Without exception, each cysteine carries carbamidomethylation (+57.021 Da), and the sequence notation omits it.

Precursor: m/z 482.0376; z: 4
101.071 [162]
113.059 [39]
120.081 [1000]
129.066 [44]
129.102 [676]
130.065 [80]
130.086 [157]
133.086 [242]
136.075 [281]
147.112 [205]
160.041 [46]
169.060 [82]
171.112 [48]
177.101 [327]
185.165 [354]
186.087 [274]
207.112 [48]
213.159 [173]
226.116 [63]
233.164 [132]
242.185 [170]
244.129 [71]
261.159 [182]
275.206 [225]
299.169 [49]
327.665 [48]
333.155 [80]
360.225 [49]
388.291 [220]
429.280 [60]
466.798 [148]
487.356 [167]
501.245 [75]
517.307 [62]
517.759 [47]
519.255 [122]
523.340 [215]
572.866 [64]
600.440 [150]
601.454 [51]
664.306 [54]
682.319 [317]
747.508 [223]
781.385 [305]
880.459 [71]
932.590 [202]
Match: GFDKAYVVLGQFLVLKK
How sure: 99%
Mods: none | Theoretical neutral mass: 1924.1186 Da | Precursor error: +1.4 ppm | Intensity explained: 88% | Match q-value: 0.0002 | Species: Mus musculus | Order not fixed by the main ion series: G1-A5, G10-Q11
Fragment assignments: 101.071: imm(Q); 120.081: imm(F); 129.102: y1-H2O; 130.086: y1-NH3; 136.075: imm(Y); 147.112: y1; 171.112: internal LG; 177.101: a2; 185.165: internal VL-CO; 186.087: internal GQ; 213.159: internal VL; 233.164: internal FL-CO; 242.185: internal LK; 244.129: internal DK; 261.159: internal FL; 275.206: y2; 299.169: internal LGQ; 333.155: b6-NH3^2+; 360.225: internal FLV; 388.291: y3; 466.798: y8^2+; 487.356: y4; 501.245: b5-H2O; 519.255: b5; 523.340: y9^2+; 572.866: y10^2+; 600.440: y5; 664.306: b6-H2O; 682.319: b6; 747.508: y6; 781.385: b7; 880.459: b8; 932.590: y8

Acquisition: The sample derives from Mus musculus. Proteomic profiling of small extracellular vesicles secreted by maturing osteoclasts differentiated from the mouse RAW264.7 cell line with RANKL and M-CSF. A single run of the vesicle fraction was analyzed to catalogue vesicle proteins. Recorded for this sample: strain: RAW264.7; material: small extracellular vesicles from maturing osteoclasts; treatment: RANKL 100 ng/mL and M-CSF 10 ng/mL; medium: alpha-MEM with 10% FBS; extract: 100,000 g pellet, tryptic digest. The protein sample was treated with trypsin for digestion. These spectra were measured on Q Exactive.